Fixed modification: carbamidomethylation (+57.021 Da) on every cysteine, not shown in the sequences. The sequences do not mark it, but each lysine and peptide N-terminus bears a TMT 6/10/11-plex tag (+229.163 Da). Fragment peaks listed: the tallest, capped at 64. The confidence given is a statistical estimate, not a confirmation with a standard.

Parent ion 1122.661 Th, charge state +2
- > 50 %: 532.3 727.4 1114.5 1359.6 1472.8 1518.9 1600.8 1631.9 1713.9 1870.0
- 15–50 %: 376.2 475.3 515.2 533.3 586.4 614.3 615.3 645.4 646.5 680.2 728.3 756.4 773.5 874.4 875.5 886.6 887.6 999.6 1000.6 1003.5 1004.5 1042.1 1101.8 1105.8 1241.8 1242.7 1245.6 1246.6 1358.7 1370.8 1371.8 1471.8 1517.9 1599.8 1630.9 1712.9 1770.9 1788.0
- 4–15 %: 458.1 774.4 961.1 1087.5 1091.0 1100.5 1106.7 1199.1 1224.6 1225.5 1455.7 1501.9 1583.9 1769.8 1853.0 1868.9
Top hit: NNGVLFENQLLQIGVK 0.99
Share of listed intensity explained: 48% | Bond coverage: 13 of 15 | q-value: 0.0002 | From protein: AP-2 complex subunit alpha-1 (AP2A1, O95782) | Location: 751-766 | Species: Homo sapiens | Measured neutral mass: 2243.307 Da | Order not shown by the fragments: N1-N2, N8-Q9
Labelled peaks: 376.2 y1 +K; 475.3 y2 +V; 532.3 y3 +G; 645.4 y4 +I; 773.5 y5 +Q; 886.6 y6 +L; 999.6 y7 +L; 1241.8 y9 +NQ; 1370.8 y10 +E; 1517.9 y11 +F; 1630.9 y12 +L; 458.1 b2 +NN; 515.2 b3 +G; 614.3 b4 +V; 727.4 b5 +L; 874.4 b6 +F; 1003.5 b7 +E; 1245.6 b9 +NQ; 1358.7 b10 +L; 1471.8 b11 +L; 1599.8 b12 +Q; 1712.9 b13 +I; 1769.8 b14 +G; 1868.9 b15 +V; 756.4 y5-NH3; 1100.5 b8-NH3; 586.4 a4; 533.3 y3 M+1; 615.3 b4 M+1; 728.3 b5 M+1; 774.4 y5 M+1; 875.5 b6 M+1

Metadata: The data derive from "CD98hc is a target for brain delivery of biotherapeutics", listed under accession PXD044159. Organism: Homo sapiens. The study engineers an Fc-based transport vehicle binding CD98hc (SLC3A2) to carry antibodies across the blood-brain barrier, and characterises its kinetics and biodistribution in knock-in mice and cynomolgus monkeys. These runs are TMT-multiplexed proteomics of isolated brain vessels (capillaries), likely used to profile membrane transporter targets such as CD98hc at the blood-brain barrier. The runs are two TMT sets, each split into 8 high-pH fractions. Proteolytic enzyme: trypsin. The measurements used Orbitrap Fusion as the mass spectrometer and CID for fragmentation. MS2 resolution: low (0.5 m/z tolerance).